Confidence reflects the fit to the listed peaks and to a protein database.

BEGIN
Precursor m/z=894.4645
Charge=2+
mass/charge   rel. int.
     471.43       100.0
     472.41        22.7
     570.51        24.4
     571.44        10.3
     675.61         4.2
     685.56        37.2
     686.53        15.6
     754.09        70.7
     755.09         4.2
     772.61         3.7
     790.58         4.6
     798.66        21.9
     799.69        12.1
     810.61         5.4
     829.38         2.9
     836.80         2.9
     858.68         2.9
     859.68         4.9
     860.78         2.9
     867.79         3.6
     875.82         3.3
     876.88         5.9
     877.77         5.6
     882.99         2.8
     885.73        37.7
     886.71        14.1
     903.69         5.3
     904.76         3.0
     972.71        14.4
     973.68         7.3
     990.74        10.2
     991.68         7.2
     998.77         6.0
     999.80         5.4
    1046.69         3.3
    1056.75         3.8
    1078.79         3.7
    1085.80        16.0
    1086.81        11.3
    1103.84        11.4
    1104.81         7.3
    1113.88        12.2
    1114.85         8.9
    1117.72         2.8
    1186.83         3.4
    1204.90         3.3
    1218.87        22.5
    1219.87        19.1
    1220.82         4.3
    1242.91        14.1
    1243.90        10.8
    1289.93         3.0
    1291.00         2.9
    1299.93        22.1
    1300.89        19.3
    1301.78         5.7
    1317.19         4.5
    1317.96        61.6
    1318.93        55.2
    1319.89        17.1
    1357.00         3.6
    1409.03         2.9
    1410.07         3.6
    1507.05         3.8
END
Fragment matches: y4 (471.43), y4 isotope (472.41), y5 (570.51), y5 isotope (571.44), b6 (675.61), y6 (685.56), y6 isotope (686.53), b7-H2O (772.61), b7 (790.58), y7 (798.66), y7 isotope (799.69), y8-H2O (867.79), b8 (903.69), b8 isotope (904.76), b9-H2O (972.71), b9-H2O isotope (973.68), b9 (990.74), b9 isotope (991.68), y9 (998.77), b10-H2O (1085.80), b10-H2O isotope (1086.81), b10 (1103.84), b10 isotope (1104.81), y10 (1113.88), y10 isotope (1114.85), b11 (1218.87), b11 isotope (1219.87), y11 (1242.91), y11 isotope (1243.90), a12 (1289.93), b12-H2O (1299.93), b12-H2O isotope (1300.89), b12 (1317.96), b12 isotope (1318.93), y13-H2O (1409.03), y13-NH3 (1410.07)
Top candidate: VFDALEDLSLDVPQAR (firm)
Elemental formula: C79H126N20O27 | Calculated mass: 1786.9101 Da | Precursor error: +2.4 ppm | Intensity explained: 72% | Bonds covered: 8 of 15 | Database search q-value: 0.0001 | Measured neutral mass: 1786.914 Da

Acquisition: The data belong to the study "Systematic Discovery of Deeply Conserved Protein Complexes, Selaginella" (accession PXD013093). Derived from Selaginella moellendorffii. The proteins had been digested by trypsin. The instrument in this experiment was Orbitrap Fusion Lumos. MS2 resolution: low (0.5 m/z tolerance).